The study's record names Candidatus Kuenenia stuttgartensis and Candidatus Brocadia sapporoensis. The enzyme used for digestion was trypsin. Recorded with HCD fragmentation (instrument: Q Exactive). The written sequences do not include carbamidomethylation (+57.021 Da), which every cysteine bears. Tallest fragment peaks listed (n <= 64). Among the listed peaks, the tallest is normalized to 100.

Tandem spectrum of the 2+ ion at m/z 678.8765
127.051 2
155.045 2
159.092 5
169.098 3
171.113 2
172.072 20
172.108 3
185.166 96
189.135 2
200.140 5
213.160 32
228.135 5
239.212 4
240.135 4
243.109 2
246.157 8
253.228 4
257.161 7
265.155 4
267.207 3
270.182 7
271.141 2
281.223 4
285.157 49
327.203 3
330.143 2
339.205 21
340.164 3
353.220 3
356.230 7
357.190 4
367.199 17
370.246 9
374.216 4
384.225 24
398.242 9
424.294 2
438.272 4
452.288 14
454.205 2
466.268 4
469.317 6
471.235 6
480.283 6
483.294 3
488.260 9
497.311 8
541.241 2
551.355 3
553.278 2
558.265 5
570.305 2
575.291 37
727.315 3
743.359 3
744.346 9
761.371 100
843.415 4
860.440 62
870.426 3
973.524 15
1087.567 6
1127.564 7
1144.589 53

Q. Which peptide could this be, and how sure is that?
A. VIGNLVWSNQGR[+14.0157]
Match probability: 0.90
Other candidates: none

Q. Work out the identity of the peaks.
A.
ion	m/z
y6	761.37
a2	185.17
y7	860.44
y10	1144.59
int IGN	285.16
y5	575.29
b2	213.16
b4	384.23
int GN	172.07
b4-17	367.20
y8	973.52
y6-17	744.35
y4	488.26
int IGNL	398.24
b5	497.31
y2	246.16
b3	270.18
y10-17	1127.56
a4	356.23
b5-17	480.28
y9	1087.57
a5	469.32
y4-17	471.24
int NL	228.14
y5-17	558.27
int NL-28	200.14
imm W	159.09
y3	374.22
y7-17	843.42
y3-17	357.19
y1-17	172.11
int NLV	327.20
y6-18	743.36
int NQ	243.11
int IG	171.11
y1	189.14
int SNQ	330.14

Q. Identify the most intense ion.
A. It is y6 at m/z 761.371: the last 6 residues (WSNQGR), charge 1+.

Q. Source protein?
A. Putative outer membrane protein (OMP) (KSMBR1_1628, Q1PZX1, Kuenenia stuttgartiensis), residues 249 to 260 (not unique: other genes encoding it, 1).

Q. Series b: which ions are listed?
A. b2, b3, b4 and b5.

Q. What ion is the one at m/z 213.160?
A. The identity of the m/z 213.160 peak is b2: the first 2 residues (VI), charge 1+.